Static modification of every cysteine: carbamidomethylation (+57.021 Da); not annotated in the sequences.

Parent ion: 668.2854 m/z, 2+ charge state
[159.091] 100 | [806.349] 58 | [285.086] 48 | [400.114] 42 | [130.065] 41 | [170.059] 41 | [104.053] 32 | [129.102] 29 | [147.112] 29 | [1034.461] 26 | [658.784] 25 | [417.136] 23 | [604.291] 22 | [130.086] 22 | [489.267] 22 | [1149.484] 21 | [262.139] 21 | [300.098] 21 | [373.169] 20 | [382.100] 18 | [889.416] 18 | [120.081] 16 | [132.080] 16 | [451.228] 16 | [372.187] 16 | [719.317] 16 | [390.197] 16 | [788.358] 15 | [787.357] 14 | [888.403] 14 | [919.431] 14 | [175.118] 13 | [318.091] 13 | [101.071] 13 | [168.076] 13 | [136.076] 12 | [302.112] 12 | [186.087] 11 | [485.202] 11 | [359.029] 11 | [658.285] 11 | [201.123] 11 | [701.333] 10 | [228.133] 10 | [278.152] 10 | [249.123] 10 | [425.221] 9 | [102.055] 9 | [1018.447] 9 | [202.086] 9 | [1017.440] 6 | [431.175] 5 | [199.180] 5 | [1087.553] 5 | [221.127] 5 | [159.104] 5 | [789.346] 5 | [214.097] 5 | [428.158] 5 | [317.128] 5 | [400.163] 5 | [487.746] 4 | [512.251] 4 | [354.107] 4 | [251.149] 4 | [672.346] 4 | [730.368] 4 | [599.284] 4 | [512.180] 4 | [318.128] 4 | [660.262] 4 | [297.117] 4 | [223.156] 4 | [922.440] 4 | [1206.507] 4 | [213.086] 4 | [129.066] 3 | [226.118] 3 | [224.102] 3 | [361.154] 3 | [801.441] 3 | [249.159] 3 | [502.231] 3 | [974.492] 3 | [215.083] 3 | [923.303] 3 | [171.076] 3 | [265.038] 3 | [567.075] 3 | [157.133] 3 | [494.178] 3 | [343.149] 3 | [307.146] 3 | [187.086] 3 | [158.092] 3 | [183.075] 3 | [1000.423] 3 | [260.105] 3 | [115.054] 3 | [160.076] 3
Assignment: WDDISDDVQDK (almost certain)
Intensity explained: 41%; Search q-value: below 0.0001; Protein match: Lysophospholipase 1 (PLB1, P39105); Residues: 199-209
Peaks accounted for: 159.091 -> Imm-W | 806.349 -> y7 | 129.102 -> y1-H2O | 147.112 -> y1 | 1034.461 -> y9 | 417.136 -> b3 | 604.291 -> y5 | 130.086 -> y1-NH3 | 489.267 -> y4 | 1149.484 -> y10 | 262.139 -> y2 | 373.169 -> y3-NH3 | 372.187 -> y3-H2O | 719.317 -> y6 | 390.197 -> y3 | 919.431 -> y8 | 318.091 -> int(SDD) | 101.071 -> Imm-Q | 302.112 -> b2 | 1017.440 -> y9-NH3 | 431.175 -> int(DDIS)

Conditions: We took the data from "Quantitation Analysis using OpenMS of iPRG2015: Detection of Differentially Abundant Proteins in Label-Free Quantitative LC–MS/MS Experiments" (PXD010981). Sample origin: Saccharomyces cerevisiae. Sample details: strain: S288c (ATCC 204508); material: tryptic digest of whole cells with spiked-in protein digests; spike-in mixture: sample 1. The digest was prepared with trypsin. Recorded with HCD fragmentation (instrument: Q Exactive).